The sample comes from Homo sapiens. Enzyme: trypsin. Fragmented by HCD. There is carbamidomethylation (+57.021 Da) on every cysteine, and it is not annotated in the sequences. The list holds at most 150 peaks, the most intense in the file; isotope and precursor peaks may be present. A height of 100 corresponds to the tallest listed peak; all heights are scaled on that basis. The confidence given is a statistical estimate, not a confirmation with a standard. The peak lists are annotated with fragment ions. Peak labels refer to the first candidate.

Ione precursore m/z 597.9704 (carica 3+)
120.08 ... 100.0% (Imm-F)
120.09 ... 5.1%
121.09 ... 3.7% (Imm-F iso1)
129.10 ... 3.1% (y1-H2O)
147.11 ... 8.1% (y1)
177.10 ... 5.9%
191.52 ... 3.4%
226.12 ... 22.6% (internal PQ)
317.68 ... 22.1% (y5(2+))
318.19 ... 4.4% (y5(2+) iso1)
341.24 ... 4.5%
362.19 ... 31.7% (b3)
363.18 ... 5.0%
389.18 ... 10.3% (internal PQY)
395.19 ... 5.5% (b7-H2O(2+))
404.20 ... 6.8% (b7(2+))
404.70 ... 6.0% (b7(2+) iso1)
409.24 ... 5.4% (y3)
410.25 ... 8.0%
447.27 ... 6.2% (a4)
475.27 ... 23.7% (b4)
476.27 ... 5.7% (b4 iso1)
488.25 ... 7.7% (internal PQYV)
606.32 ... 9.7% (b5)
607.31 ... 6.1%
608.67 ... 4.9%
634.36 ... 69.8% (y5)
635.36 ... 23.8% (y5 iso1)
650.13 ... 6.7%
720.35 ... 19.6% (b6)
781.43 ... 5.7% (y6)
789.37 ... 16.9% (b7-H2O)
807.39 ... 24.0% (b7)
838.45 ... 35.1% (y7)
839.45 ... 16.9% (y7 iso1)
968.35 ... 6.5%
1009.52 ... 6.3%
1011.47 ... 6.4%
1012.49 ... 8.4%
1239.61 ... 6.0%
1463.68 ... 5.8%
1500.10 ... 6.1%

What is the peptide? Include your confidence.
[Gln->pyro-Glu]-QIHLMNSFGFPQYVK
Certainty: confident, 99%

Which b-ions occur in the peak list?
b3, b4, b5, b6 and b7.

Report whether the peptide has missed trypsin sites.
None were missed.

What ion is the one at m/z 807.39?
For m/z 807.39, the assignment is b7: the first 7 residues (QIHLMNS), charge 1+.